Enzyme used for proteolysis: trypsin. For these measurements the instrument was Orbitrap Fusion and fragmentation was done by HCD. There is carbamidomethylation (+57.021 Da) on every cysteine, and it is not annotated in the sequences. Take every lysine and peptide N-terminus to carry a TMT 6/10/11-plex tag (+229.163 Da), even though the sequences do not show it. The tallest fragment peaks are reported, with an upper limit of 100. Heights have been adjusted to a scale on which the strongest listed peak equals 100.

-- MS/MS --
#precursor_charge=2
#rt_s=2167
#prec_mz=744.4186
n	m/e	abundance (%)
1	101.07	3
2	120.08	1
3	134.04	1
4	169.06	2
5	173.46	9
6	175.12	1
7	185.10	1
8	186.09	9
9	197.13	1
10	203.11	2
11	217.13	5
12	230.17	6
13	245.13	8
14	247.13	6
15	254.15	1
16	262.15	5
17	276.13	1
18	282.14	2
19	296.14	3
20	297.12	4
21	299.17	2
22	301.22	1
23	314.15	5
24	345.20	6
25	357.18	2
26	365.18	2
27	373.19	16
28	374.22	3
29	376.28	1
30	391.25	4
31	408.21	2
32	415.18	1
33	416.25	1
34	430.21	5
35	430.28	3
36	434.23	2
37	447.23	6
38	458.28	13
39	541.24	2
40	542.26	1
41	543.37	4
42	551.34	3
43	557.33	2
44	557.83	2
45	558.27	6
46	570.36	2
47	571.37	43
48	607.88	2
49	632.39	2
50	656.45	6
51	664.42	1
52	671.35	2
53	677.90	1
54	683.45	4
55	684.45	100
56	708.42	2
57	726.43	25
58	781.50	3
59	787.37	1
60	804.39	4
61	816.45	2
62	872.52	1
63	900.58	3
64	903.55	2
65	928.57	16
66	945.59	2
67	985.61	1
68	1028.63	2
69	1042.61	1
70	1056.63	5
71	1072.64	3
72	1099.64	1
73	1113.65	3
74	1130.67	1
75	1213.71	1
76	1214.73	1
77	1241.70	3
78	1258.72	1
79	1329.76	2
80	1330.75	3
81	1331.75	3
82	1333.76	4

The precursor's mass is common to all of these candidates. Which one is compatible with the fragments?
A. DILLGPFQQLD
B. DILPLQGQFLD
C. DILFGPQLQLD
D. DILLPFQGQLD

Chosen: D (DILLPFQGQLD). Series b and y, matched ions: 10 for A, 7 for B, 8 for C and 12 for D.

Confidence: confident
Interpreted peaks:
- b(4), 684.45
- b(3), 571.37
- b(6), 928.57
- internal PFQ, 373.19
- b(2), 458.28
- internal QG, 186.09
- internal PF, 245.13
- a(4), 656.45
- internal PFQGQ, 558.27
- y(2), 247.13
- b(1), 345.20
- cleaved tag, 230.17
- internal PF-CO, 217.13
- internal QGQ, 314.15
- internal PFQG, 430.21
- b(7), 1056.63
- y(7), 804.39
- a(3), 543.37
- b(8), 1113.65
- a(6), 900.58
- imm(Q), 101.07
- b(5), 781.50
- a(2), 430.28
- b(9), 1241.70
- internal PFQGQL, 671.35
- y(3)-H2O, 357.18
- internal GQL, 299.17
- a(7), 1028.63
- y(5)-H2O, 542.26
- imm(F), 120.08
- internal FQ, 276.13
- y(1), 134.04
- y(4)-NH3, 415.18
- y(7)-NH3, 787.37
- a(9), 1213.71